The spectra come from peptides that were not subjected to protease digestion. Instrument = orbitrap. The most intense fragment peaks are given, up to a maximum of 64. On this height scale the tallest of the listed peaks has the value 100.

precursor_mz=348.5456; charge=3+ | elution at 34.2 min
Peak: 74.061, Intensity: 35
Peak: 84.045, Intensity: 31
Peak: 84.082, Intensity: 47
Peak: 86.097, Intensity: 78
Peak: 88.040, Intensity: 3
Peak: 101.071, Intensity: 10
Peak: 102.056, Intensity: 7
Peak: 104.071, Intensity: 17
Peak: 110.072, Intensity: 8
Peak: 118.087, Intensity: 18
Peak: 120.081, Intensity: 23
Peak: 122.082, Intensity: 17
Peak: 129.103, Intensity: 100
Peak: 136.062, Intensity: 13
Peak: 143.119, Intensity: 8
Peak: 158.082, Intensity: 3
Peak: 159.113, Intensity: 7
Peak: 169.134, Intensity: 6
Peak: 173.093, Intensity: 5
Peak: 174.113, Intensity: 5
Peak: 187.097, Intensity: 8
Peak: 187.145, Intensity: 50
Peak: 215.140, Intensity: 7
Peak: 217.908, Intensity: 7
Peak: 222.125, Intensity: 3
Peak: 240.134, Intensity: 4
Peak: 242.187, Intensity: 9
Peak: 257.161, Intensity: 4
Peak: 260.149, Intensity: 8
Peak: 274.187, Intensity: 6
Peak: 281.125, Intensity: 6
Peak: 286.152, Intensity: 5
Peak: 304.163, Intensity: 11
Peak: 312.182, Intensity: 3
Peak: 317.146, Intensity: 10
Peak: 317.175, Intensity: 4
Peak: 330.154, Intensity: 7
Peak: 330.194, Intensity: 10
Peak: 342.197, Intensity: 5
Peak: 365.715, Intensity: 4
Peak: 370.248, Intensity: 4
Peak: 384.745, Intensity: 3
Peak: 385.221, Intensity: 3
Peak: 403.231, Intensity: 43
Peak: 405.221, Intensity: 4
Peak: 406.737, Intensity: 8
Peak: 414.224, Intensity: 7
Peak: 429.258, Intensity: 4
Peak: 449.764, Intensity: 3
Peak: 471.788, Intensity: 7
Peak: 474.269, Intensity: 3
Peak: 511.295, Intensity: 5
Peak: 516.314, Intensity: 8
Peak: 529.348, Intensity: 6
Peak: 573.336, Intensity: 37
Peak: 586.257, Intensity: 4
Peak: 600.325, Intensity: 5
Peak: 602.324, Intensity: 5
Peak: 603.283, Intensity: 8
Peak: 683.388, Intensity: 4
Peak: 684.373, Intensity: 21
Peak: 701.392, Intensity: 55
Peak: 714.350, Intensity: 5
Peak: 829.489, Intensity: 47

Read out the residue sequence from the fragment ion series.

Neutral mass 1042.615 Da (precursor m/z 348.5456, 3+).

Reading the y ions from the C-terminus, with water plus a proton (19.018) as the start:
y1 118.087: +99.069 = V
y2 274.187: +156.100 = R
y3 403.231: +129.044 = E
y4 516.314: +113.083 = L/I
y5 573.336: +57.022 = G
y6 701.392: +128.056 = Q
y7 829.489: +128.097 = K
Difference between MH+ and the last y ion: 214.13 = a gap that could be L/I + T

That gives {214.13}KQGLERV; these steps do not settle the rest. Mass does not tell L from I, so L stands for either.

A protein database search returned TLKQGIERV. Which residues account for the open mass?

The gap of 214.13 is TL, calculated 214.132.
The whole peptide comes to 1042.613 Da, against 1042.615 measured.

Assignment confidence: almost certain
Assigned peaks:
a1: 74.061
E-H2O immonium: 84.045
K-NH3 immonium: 84.082
L/I immonium: 86.097
Q immonium: 101.071
E immonium: 102.056
y1: 118.087
a2: 187.145
b2: 215.140
int(LK): 242.187
y2-NH3: 257.161
y2: 274.187
int(ER): 286.152
y6-H2O++: 342.197
y3-H2O: 385.221
y3: 403.231
y7-NH3++: 406.737
y8++: 471.788
b5-NH3: 511.295
y4: 516.314
y5: 573.336
y6-H2O: 683.388
y6-NH3: 684.373
y6: 701.392
y7: 829.489